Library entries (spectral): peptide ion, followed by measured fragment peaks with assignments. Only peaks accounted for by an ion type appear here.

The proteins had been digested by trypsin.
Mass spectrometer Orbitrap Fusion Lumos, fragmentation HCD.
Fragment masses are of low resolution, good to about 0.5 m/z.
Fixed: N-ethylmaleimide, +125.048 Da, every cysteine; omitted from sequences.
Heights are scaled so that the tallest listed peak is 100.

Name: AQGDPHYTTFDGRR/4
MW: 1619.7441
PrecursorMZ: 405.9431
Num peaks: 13
175.09 4 y1
183.05 7 b2-NH3
194.58 27 y3²⁺
200.08 10 b2
235.10 9 b5²⁺
388.33 16 y3
401.45 13 precursor-H2O⁴⁺
417.30 100 y10³⁺
426.80 14 y7²⁺ or b8-H2O²⁺
474.78 18 y12³⁺
508.19 56 y8²⁺
576.53 20 y9²⁺
625.10 32 y10²⁺
Reliability: very strong

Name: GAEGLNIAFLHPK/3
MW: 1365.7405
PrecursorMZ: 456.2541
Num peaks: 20
129.05 41 b2
230.08 52 a3
244.14 37 y2
321.13 13 y5²⁺
328.16 30 b7²⁺
356.90 75 y6²⁺
381.13 26 y3
428.06 41 b5
470.12 14 y8²⁺
494.20 16 y4
524.05 11 b6-H2O
542.04 15 b6
555.20 63 y10²⁺
619.79 73 y11²⁺
641.16 88 y5
642.24 26 y5 isotope
655.17 15 b7 or y12²⁺
712.18 100 y6
713.20 34 y6 isotope
939.27 19 y8
Reliability: very strong

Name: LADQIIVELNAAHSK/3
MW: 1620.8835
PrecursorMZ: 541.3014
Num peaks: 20
185.15 31 b2
300.10 15 b3
371.04 16 y3
400.10 12 a4
410.12 22 b4-H2O
428.14 48 b4
435.24 10 y8²⁺
442.08 27 y4
484.69 22 y9²⁺
496.11 25 y5-NH3
513.21 35 y5
532.25 61 y10-H2O²⁺
535.36 24 precursor-H2O³⁺
555.15 12 b10²⁺
597.82 24 y11²⁺
627.09 26 y6
719.35 100 y13²⁺
754.95 94 y14²⁺
869.31 29 y8
968.38 50 y9
Reliability: very strong